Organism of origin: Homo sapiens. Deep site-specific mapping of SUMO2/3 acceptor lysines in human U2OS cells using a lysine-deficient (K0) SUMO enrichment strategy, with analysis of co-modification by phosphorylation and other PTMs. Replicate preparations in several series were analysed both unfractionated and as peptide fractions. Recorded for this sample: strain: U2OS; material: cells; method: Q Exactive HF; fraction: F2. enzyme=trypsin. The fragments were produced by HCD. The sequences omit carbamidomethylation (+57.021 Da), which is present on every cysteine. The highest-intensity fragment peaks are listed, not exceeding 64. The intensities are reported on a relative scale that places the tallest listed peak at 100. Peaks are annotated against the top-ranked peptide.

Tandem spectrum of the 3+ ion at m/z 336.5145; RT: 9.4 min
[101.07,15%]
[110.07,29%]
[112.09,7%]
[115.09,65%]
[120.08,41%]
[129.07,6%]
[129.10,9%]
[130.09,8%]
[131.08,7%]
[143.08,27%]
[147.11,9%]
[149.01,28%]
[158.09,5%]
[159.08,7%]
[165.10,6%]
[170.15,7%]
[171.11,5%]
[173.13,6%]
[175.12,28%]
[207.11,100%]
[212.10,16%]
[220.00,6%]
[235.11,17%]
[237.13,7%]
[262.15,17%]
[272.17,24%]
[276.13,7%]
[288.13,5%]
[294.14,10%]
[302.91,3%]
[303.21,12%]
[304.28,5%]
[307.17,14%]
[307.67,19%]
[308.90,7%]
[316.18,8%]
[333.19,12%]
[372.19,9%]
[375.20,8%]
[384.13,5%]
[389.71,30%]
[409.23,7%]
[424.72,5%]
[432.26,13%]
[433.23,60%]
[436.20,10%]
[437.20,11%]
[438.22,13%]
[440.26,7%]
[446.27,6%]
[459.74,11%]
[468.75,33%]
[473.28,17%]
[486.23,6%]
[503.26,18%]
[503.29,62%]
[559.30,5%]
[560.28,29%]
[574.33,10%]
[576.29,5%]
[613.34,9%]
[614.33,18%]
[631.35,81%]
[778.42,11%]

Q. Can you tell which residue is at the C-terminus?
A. Lysine, i.e. K.

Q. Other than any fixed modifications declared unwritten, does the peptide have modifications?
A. No.

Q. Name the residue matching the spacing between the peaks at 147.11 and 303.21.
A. Spacing 156.10 -> arginine (R), residue mass 156.10.

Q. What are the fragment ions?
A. 101.07 (imm. Q), 112.09 (imm. R-NH3), 115.09 (a2), 120.08 (imm. F), 129.10 (y1-H2O), 130.09 (y1-NH3), 131.08 (int. AS-CO), 143.08 (b2), 147.11 (y1), 159.08 (int. AS), 207.11 (int. SF-CO), 235.11 (int. SF), 276.13 (int. FQ), 303.21 (y2), 307.17 (y5-H2O++), 307.67 (y5-NH3++), 316.18 (y5++), 389.71 (y6++), 424.72 (y7-NH3++), 432.26 (y3), 433.23 (y7++), 459.74 (y8-H2O++), 468.75 (y8++), 503.29 (y4), 613.34 (y5-H2O), 614.33 (y5-NH3), 631.35 (y5), 778.42 (y6)

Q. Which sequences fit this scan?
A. AASFQAERK
Estimated confidence: very high

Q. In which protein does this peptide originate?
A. Lysine-specific demethylase 4B (KDM4B, O94953), residues 664 to 672.

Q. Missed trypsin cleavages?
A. missed=1; after R8.

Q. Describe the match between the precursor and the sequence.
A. Calculated m/z: 336.5138; error: +2.1 ppm.